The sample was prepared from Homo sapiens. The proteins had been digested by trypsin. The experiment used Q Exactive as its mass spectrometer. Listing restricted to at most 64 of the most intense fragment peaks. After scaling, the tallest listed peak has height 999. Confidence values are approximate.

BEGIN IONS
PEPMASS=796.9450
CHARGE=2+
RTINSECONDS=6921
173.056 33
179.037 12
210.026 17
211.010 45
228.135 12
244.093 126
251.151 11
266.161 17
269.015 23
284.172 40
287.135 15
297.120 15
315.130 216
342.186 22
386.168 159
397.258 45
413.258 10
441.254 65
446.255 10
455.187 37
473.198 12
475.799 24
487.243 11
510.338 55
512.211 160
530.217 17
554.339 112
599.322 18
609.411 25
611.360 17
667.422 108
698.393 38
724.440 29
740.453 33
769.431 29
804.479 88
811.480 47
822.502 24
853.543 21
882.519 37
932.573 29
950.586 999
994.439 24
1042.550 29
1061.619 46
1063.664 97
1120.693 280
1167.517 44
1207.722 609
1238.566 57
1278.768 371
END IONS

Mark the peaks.
b1 at 173.056, b2 at 244.093, int. IH at 251.151, y2-18 at 266.161, y2 at 284.172, a3 at 287.135, b3-18 at 297.120, b3 at 315.130, int. PLM at 342.186, b4 at 386.168, y3 at 397.258, int. PLMV at 441.254, b5-18 at 455.187, b5 at 473.198, y8(2+) at 475.799, y4 at 510.338, b6-18 at 512.211, b6 at 530.217, int. PLMVI at 554.339, y5 at 609.411, int. PLMVII at 667.422, y6 at 740.453, y7 at 853.543, y8 at 950.586, y9 at 1063.664, y10 at 1120.693, y11 at 1207.722, y12 at 1278.768

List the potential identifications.
[Carbamyl]-EAAASGLPLMVIIHK - 0.90